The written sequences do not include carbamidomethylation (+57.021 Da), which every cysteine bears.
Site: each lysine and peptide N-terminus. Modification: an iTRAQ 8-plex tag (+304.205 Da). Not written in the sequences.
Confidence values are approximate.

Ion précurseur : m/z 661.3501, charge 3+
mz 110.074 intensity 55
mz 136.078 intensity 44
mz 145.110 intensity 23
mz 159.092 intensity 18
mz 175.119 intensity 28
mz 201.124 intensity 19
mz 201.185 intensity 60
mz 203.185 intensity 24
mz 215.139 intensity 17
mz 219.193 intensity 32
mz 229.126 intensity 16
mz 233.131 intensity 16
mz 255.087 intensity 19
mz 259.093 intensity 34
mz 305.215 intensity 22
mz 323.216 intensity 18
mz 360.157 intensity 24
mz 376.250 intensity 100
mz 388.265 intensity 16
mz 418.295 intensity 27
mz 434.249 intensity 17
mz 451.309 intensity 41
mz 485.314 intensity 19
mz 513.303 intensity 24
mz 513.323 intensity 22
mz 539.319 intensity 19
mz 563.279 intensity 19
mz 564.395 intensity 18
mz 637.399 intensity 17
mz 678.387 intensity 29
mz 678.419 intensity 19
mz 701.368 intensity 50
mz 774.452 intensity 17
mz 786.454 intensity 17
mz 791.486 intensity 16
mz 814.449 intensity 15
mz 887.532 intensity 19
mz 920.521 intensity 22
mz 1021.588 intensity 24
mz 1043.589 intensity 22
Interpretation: AHMGIFTELGVLYAR (prob. 99%)
Modifications: only the fixed ones | Elemental formula: C84[13C]7H144N23[15N]O23S | Calculated mass: 1981.0762 Da | Intensity explained: 46% | Backbone bonds with an ion: 9 of 14 | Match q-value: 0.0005 | Order not fixed by the main ion series: M3-G4, G10-A14
Assignments: 110.074: Imm-H | 136.078: Imm-Y | 175.119: y1+ | 229.126: y2-NH3+ | 305.215: tag ion | 376.250: b1+ | 485.314: a2+ | 513.303: b2+ | 678.387: y6+ | 701.368: b4+ | 774.452: y7-NH3+ | 791.486: y7+ | 814.449: b5+ | 920.521: y8+ | 1021.588: y9+

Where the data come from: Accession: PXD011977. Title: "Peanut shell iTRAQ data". The sample was obtained from Arachis hypogaea. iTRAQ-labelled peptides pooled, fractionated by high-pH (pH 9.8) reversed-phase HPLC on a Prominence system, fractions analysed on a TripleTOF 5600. Sample details: run type: fraction series; material: shell; extract: high-pH reversed-phase peptide fraction; itraq channels: mixed treatment conditions. Protein digestion was performed with trypsin. Spectrometer: TripleTOF 5600.